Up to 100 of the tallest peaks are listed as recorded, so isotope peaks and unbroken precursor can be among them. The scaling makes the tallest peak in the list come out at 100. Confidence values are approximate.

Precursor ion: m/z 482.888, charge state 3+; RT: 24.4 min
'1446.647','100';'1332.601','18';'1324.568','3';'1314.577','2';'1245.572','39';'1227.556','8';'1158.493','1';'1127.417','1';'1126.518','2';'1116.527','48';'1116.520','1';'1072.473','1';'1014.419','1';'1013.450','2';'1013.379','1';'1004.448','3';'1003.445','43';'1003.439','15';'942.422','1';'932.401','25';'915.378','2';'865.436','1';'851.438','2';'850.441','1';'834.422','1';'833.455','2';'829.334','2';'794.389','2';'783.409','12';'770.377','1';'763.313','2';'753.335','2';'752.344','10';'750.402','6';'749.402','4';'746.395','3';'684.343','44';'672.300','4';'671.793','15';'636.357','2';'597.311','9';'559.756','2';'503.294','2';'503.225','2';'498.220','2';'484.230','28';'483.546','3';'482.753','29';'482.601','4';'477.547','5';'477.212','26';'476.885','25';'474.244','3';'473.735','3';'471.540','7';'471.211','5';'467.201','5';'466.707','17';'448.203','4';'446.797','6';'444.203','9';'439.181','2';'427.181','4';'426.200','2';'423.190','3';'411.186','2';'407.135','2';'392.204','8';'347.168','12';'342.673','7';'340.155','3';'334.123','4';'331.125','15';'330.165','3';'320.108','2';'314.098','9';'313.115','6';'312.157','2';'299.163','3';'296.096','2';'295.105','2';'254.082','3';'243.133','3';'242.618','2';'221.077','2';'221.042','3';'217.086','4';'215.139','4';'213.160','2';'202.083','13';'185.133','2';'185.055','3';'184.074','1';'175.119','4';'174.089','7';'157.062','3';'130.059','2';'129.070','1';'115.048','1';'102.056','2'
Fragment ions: parent 1446.647, y10 1116.527, y6 684.343, y9 1003.445, y11 1245.572, parent-NH3+++ 477.212, y8 932.401, parent-H2O+++ 476.885, y12 1332.601, y8++ 466.707, b3 331.125, b2 202.083, y3 347.168, y7 783.409, y5 597.311, b3-NH3 314.098, b4 444.203, y11-H2O 1227.556, y7++ 392.204, y3++ 174.089, y6++ 342.673, b3-H2O 313.115, parent-NH3+++ iso1 477.547, y4-NH3 467.201, y1 175.119, int. LAC[Methylthio] 334.123, int. EL-CO 215.139, b4-NH3 427.181, int. SE 217.086, y9 iso1 1004.448, int. AC[Methylthio] 221.042, int. SEL 330.165, b2-NH3 185.055, int. EL 243.133, y5++ 299.163, Imm-E 102.056, y4++ 242.618, int. SEL-H2O 312.157, int. AC[Methylthio]V 320.108, b5-NH3 498.220, y12-H2O 1314.577, b4-H2O 426.200, y8-NH3 915.378, b7 763.313, b2-H2O 184.074
Leading candidate: NSELAC[Methylthio]VSIHGDR, 0.99
Modifications: methylthio (MMTS) blocking on C6; Elemental formula: C57H95N19O21S2; Calculated monoisotopic mass: 1445.6391 Da; Intensity explained: 73%; Organism: Trypanosoma brucei; Measured neutral mass: 1445.642 Da

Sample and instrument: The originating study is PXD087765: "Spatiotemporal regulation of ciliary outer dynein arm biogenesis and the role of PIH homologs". Source organism: Trypanosoma brucei. Recorded for this sample: genotype: PIH1D1 RNAi knockdown. enzyme=trypsin. Recorded on TripleTOF 5600.